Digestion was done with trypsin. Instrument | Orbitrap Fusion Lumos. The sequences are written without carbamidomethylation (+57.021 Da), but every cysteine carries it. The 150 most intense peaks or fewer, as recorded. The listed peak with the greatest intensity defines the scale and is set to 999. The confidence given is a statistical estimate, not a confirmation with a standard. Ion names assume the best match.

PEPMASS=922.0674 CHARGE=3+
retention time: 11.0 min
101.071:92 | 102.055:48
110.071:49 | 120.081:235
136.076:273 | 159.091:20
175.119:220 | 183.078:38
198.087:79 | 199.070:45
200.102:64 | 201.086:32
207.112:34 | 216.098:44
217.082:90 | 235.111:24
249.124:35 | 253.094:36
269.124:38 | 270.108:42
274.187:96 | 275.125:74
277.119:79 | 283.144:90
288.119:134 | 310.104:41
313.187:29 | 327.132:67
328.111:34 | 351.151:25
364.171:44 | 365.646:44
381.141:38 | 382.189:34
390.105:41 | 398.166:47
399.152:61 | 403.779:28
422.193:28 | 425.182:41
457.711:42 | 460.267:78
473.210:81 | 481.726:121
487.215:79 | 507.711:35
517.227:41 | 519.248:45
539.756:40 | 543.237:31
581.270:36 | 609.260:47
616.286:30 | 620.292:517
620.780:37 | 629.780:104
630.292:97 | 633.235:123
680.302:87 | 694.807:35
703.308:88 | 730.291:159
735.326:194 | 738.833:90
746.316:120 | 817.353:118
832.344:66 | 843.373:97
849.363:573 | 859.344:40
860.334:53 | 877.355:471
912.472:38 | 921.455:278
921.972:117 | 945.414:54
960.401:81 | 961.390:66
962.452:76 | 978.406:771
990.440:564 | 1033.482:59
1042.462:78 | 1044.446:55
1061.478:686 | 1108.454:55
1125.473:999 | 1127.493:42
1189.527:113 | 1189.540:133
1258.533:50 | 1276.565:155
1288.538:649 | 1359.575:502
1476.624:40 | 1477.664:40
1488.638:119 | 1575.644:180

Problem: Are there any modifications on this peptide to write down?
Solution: None.

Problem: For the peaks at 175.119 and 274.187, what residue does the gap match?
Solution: Gap of 99.068 observed, consistent with residue mass 99.068 for valine (V).

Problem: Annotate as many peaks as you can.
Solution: 101.071: immonium Q | 102.055: immonium E | 110.071: immonium H | 120.081: immonium F | 136.076: immonium Y | 159.091: immonium W | 175.119: y1 | 183.078: internal EA-H2O | 198.087: internal QS-H2O | 199.070: internal SE-H2O | 200.102: internal AQ | 201.086: internal EA | 216.098: internal QS | 217.082: internal SE | 249.124: internal FE-CO | 253.094: internal HD | 270.108: internal SEA-H2O | 274.187: y2 | 275.125: internal HH | 277.119: internal FE | 288.119: internal SEA | 313.187: internal LAQ | 364.171: b3-H2O | 382.189: b3 | 390.105: internal NDC | 425.182: y6(2+) | 460.267: y3 | 487.215: b8-NH3(2+) | 519.248: b4 | 620.292: y4 | 629.780: b11-H2O(2+) | 680.302: y10(2+) | 694.807: b12-NH3(2+) | 703.308: b12(2+) | 730.291: b6-H2O | 735.326: y5 | 738.833: b13(2+) | 832.344: y6-NH3 | 849.363: y6 | 859.344: b7-H2O | 860.334: b7-NH3 | 877.355: b7 | 960.401: y7-H2O | 961.390: y7-NH3 | 962.452: a8 | 978.406: y7 | 990.440: b8 | 1033.482: a9 | 1044.446: b9-NH3 | 1061.478: b9 | 1108.454: y8-NH3 | 1125.473: y8 | 1189.540: b10 | 1258.533: b11-H2O | 1276.565: b11 | 1288.538: y9 | 1359.575: y10 | 1476.624: b13 | 1488.638: y11 | 1575.644: y12

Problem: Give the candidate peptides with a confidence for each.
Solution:
  FPHHDNELAQSEAYFENDCWVR	99%

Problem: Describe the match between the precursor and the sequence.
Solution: Using the theoretical m/z of 922.0663, one obtains an error of +1.1 ppm.

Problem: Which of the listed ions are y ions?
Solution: y1, y2, y3, y4, y5, y6, y7, y8, y9, y10, y11 and y12.

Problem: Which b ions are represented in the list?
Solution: b3, b4, b7, b8, b9, b10, b11, b12 and b13.

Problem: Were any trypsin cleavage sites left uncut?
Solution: Missed cleavages: none.